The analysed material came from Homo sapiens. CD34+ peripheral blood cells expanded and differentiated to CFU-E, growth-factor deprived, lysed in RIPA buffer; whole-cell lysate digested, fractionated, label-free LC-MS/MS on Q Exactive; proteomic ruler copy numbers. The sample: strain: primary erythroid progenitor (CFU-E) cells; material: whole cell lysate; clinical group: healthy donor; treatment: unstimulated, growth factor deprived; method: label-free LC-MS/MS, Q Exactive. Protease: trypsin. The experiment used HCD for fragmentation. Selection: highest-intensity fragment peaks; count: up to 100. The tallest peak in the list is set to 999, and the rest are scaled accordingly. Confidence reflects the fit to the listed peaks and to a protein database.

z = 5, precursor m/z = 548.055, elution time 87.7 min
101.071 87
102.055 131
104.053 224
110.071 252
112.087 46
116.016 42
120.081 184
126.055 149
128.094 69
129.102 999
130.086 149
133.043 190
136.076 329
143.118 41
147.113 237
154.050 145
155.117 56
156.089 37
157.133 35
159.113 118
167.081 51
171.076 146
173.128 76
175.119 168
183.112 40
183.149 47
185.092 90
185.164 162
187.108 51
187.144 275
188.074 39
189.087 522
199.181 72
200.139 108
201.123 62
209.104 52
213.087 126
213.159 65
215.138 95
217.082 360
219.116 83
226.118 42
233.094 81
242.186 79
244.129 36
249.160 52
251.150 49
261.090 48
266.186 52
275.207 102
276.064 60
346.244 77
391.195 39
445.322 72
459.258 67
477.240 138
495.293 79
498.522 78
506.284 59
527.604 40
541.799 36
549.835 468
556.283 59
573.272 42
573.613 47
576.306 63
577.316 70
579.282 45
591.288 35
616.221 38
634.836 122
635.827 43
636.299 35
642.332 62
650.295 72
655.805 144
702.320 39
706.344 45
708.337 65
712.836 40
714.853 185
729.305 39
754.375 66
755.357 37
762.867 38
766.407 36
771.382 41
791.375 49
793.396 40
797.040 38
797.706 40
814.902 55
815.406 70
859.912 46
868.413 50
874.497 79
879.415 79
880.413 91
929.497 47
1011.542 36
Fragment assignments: 147.113 -> y1 +K, 275.207 -> y2 +K, 346.244 -> y3 +A, 445.322 -> y4 +V, 874.497 -> y8, 1011.542 -> y9 +H, 506.284 -> y9²⁺, 541.799 -> y10²⁺ +A, 577.316 -> y11²⁺ +A, 634.836 -> y12²⁺ +D, 714.853 -> y13²⁺ +C(+57.02), 771.382 -> y14²⁺ +L, 814.902 -> y15²⁺ +S, 797.040 -> y21³⁺, 217.082 -> b2 +SE, 129.102 -> y1-H2O, 130.086 -> y1-NH3, 706.344 -> y13-NH3²⁺, 762.867 -> y14-NH3²⁺, 189.087 -> a2, 101.071 -> immonium Q, 102.055 -> immonium E, 104.053 -> immonium M, 110.071 -> immonium H, 133.043 -> immonium C(cam), 136.076 -> immonium Y, 815.406 -> y15²⁺ 13C
Likeliest peptide: SEMEM(+15.99)AHLYSLC(+57.02)DAAHAQTEVAKK (likely); alternatively SEM(+15.99)EMAHLYSLC(+57.02)DAAHAQTEVAKK (unlikely)
Too few site-determining ions to place the modification firmly.
Taxon: Homo sapiens